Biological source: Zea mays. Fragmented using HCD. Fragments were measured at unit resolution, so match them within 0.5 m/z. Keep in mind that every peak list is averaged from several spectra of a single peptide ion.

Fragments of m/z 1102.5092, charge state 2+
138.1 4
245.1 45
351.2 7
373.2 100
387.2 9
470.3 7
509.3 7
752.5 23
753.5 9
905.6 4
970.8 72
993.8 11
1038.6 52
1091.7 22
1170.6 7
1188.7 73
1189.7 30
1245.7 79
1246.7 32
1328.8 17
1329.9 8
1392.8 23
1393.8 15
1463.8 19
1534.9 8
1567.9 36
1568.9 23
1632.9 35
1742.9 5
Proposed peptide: AEPM[Oxidation]QPAAM[Oxidation]GPPAGNFGASATAK [90%]
Theoretical neutral mass: 2203.0038 Da
Ion assignments: 752.5 -> y8, 753.5 -> y8 isotope, 905.6 -> y10-H2O, 993.8 -> y21-H2O++, 1091.7 -> y12, 1170.6 -> y13-H2O, 1188.7 -> y13, 1189.7 -> y13 isotope, 1245.7 -> y14, 1246.7 -> y14 isotope, 1392.8 -> y15, 1393.8 -> y15 isotope, 1463.8 -> y16, 1534.9 -> y17, 1742.9 -> y19-NH3